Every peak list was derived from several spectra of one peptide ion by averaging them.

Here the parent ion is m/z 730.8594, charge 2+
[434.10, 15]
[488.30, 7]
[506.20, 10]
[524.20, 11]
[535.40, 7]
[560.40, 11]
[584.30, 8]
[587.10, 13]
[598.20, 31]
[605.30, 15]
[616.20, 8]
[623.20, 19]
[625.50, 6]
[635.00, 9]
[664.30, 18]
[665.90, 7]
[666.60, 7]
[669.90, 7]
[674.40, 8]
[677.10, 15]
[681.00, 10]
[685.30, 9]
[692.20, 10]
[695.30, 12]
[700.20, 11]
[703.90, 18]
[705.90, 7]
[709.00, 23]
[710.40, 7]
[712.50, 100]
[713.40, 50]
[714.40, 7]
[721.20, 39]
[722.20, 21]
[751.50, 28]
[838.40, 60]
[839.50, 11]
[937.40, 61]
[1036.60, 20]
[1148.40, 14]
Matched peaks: y4 = 434.10 | b5-H2O = 506.20 | b5 = 524.20 | y5 = 535.40 | b6-H2O = 605.30 | b6 = 623.20 | y12-H2O^2 = 635.00 | y6 = 664.30 | b7-H2O = 692.20 | b7 = 710.40 | y7 = 751.50 | y8 = 838.40 | y8 isotope = 839.50 | y9 = 937.40 | y10 = 1036.60
Peptide call: SSSYVVSSETSSLK
Posterior probability: 99%
Modifications: none; Theoretical neutral mass: 1459.7042 Da; Matched intensity: 40%; Cleavages seen: 7 of 13; Protein: Uncharacterized protein C1604.12 (SPBC1604.12, O94378); Position in protein: 730-743; Protein's organism: Schizosaccharomyces pombe; Order not fixed by the main ion series: S1-Y4, S11-K14

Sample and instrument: This one is from Schizosaccharomyces pombe. MS/MS fragmentation: CID. Fragments were measured at unit resolution, so match them within 0.5 m/z.